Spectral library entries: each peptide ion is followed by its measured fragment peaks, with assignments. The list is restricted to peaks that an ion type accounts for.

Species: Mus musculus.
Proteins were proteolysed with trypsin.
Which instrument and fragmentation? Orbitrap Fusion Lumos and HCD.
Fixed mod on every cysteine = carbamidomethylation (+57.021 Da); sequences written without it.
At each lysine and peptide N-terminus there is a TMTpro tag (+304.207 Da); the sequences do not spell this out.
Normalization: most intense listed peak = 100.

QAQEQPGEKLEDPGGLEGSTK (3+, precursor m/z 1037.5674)
305.215; 18 = whole tag | 405.279; 10 = a1 | 433.274; 41 = b1 | 451.321; 21 = y1 |
476.317; 4 = a2 | 504.310; 18 = b2 | 552.367; 15 = y2 | 604.374; 6 = a3 |
632.369; 19 = b3 | 639.402; 11 = y3 | 696.423; 35 = y4 | 716.425; 4 = int. PGEK |
733.418; 7 = a4 | 761.412; 37 = b4 | 790.461; 5 = int. KLED | 802.945; 14 = b9(2+) |
825.466; 16 = y5 | 859.492; 6 = b10(2+) | 861.480; 10 = a5 | 872.444; 4 = b5-17 |
889.472; 51 = b5 | 924.013; 8 = b11(2+) | 938.547; 5 = y6 | 958.554; 5 = int. PGEKLE |
970.049; 5 = y13(2+) | 973.014; 5 = b12-17(2+) | 981.527; 52 = b12(2+) | 995.576; 11 = y7 |
1052.591; 9 = y8 | 1058.568; 4 = b14(2+) | 1111.615; 13 = y16(2+) | 1131.635; 8 = y9-18 |
1149.645; 100 = y9 | 1167.124; 5 = y17-17(2+) | 1172.590; 9 = b8 | 1264.673; 6 = y10 |
1393.707; 3 = y11 | 1962.049; 3 = b12
Confidence: firm, 99%

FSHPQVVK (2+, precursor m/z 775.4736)
305.215; 14 = whole tag | 451.321; 48 = y1 | 452.282; 26 = b1 | 539.316; 27 = b2 |
550.390; 20 = y2 | 648.378; 28 = a3 | 649.458; 24 = y3 | 658.362; 16 = b3-18 |
676.377; 63 = b3 | 777.519; 15 = y4 | 874.569; 100 = y5
Confidence: firm, 99%

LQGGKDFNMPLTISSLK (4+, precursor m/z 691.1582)
104.053; 3 = M immonium | 120.081; 7 = F immonium | 173.129; 4 = int. IS-28 | 183.149; 10 = int. PL-28 |
187.144; 7 = int. LT-28 | 201.123; 3 = int. IS | 211.144; 7 = int. PL | 215.139; 5 = int. LT |
262.119; 3 = int. FN | 282.706; 2 = y2(2+) | 294.182; 25 = int. PLT-18 | 305.215; 6 = whole tag |
312.192; 10 = int. PLT | 418.299; 13 = b1 | 451.320; 69 = y1 | 538.342; 2 = b5-17(2+) |
546.358; 9 = b2 | 546.856; 11 = b5(2+) | 564.405; 29 = y2 | 595.856; 3 = b6-17(2+) |
603.380; 3 = b3 | 604.369; 36 = b6(2+) | 633.425; 2 = y3-18 | 651.437; 26 = y3 |
662.379; 3 = int. GGKD | 677.904; 13 = b7(2+) | 720.462; 3 = y4-18 | 734.925; 77 = b8(2+) |
738.469; 43 = y4 | 791.441; 3 = b9-18(2+) | 791.937; 4 = b9-17(2+) | 800.445; 100 = b9(2+) |
848.972; 4 = b10(2+) | 851.553; 6 = y5 | 905.514; 11 = b11(2+) | 947.032; 22 = b12-18(2+) |
952.602; 5 = y6 | 956.038; 5 = b12(2+)
Confidence: firm, 99%